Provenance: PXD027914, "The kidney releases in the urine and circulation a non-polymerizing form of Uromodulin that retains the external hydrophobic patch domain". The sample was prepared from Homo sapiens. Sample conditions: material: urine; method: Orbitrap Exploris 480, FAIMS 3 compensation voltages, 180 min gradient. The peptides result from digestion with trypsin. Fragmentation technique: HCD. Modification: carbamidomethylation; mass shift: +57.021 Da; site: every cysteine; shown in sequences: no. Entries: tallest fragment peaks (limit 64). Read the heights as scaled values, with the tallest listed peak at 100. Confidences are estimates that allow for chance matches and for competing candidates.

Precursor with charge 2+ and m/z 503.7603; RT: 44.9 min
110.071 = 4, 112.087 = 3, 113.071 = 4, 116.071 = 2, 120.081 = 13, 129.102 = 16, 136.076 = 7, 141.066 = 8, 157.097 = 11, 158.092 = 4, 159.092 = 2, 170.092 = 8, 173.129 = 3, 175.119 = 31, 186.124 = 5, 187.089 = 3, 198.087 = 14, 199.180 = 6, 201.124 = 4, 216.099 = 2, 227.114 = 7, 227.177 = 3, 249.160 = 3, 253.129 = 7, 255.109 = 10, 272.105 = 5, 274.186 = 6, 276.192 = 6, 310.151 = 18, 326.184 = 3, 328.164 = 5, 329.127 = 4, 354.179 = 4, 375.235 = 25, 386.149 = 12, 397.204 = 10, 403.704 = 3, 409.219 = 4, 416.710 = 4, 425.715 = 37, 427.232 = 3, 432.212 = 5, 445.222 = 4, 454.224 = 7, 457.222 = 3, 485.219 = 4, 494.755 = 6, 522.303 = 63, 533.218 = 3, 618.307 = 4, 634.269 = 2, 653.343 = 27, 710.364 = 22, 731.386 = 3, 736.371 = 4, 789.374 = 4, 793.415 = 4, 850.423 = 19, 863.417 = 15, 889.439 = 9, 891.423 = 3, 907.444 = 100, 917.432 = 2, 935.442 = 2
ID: VGGT(-18.01)GMFTVR
Match confidence: 90%
Also possible: none found
Matched intensity: 76%; Taxon: Homo sapiens
Fragment matches: imm. R-NH3 = 112.087; int. GT(-18.01)-CO = 113.071; imm. F = 120.081; a2 = 129.102; int. GT(-18.01) = 141.066; b2 = 157.097; y1-NH3 = 158.092; int. TV-CO = 173.129; y1 = 175.119; a3 = 186.124; int. GGT(-18.01) = 198.087; int. TV = 201.124; int. GGT(-18.01)G = 255.109; int. T(-18.01)GM = 272.105; y2 = 274.186; a5 = 326.184; int. GT(-18.01)GM = 329.127; b5 = 354.179; y3 = 375.235; y7^2+ = 397.204; y8-H2O^2+ = 416.710; y8^2+ = 425.715; y9-H2O^2+ = 445.222; y9^2+ = 454.224; a6 = 457.222; b6 = 485.219; p-H2O^2+ = 494.755; y4 = 522.303; y5 = 653.343; y6 = 710.364; y8 = 850.423; y9-H2O = 889.439; y9 = 907.444